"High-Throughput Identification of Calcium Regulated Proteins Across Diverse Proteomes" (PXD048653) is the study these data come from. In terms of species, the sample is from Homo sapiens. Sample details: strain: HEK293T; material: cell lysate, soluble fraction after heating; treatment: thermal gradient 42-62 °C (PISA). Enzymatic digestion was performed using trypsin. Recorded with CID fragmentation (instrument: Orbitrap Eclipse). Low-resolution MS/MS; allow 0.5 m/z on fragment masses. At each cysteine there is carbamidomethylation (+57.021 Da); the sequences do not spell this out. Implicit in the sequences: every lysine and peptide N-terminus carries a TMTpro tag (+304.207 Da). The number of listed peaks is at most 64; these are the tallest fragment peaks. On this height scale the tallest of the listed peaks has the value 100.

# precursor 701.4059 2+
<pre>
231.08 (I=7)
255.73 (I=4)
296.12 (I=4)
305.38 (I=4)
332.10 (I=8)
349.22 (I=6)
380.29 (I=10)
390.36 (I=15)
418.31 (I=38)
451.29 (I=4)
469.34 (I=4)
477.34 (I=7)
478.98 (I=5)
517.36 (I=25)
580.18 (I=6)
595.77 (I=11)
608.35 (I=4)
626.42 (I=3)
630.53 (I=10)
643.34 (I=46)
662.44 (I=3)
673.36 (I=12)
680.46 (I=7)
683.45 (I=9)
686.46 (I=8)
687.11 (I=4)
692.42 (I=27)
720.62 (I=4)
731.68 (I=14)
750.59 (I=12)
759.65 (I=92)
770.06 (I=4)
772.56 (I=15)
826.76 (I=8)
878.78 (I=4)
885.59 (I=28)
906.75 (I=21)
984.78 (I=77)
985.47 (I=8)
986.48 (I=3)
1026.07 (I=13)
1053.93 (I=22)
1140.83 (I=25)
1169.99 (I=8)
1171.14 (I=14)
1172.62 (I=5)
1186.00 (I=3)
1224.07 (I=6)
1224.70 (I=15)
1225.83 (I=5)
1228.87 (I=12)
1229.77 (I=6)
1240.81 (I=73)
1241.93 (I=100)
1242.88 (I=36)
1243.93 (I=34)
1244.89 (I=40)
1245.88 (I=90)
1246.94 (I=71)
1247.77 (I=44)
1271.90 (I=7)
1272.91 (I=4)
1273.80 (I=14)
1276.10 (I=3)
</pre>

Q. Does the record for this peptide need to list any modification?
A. No, there is none to report.

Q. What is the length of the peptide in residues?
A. Its length is 9 residues.

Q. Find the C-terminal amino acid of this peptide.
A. The residue is arginine (R).

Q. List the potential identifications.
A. LVLEFFSSR, 0.99

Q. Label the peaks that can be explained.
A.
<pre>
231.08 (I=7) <?>
255.73 (I=4) <?>
296.12 (I=4) <?>
305.38 (I=4) <?>
332.10 (I=8) <?>
349.22 (I=6) <y3>
380.29 (I=10) <?>
390.36 (I=15) <a1>
418.31 (I=38) <b1>
451.29 (I=4) <?>
469.34 (I=4) <?>
477.34 (I=7) <?>
478.98 (I=5) <?>
517.36 (I=25) <b2>
580.18 (I=6) <?>
595.77 (I=11) <?>
608.35 (I=4) <?>
626.42 (I=3) <y5-NH3>
630.53 (I=10) <b3>
643.34 (I=46) <y5>
662.44 (I=3) <?>
673.36 (I=12) <?>
680.46 (I=7) <?>
683.45 (I=9) <?>
686.46 (I=8) <?>
687.11 (I=4) <?>
692.42 (I=27) <parent-H2O++>
720.62 (I=4) <?>
731.68 (I=14) <a4>
750.59 (I=12) <?>
759.65 (I=92) <b4>
770.06 (I=4) <?>
772.56 (I=15) <y6>
826.76 (I=8) <?>
878.78 (I=4) <a5>
885.59 (I=28) <y7>
906.75 (I=21) <b5>
984.78 (I=77) <y8>
985.47 (I=8) <?>
986.48 (I=3) <?>
1026.07 (I=13) <?>
1053.93 (I=22) <b6>
1140.83 (I=25) <b7>
1169.99 (I=8) <?>
1171.14 (I=14) <?>
1172.62 (I=5) <?>
1186.00 (I=3) <?>
1224.07 (I=6) <?>
1224.70 (I=15) <?>
1225.83 (I=5) <?>
1228.87 (I=12) <?>
1229.77 (I=6) <?>
1240.81 (I=73) <?>
1241.93 (I=100) <?>
1242.88 (I=36) <?>
1243.93 (I=34) <?>
1244.89 (I=40) <?>
1245.88 (I=90) <?>
1246.94 (I=71) <?>
1247.77 (I=44) <?>
1271.90 (I=7) <?>
1272.91 (I=4) <?>
1273.80 (I=14) <?>
1276.10 (I=3) <?>
</pre>

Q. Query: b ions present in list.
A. b1, b2, b3, b4, b5, b6 and b7.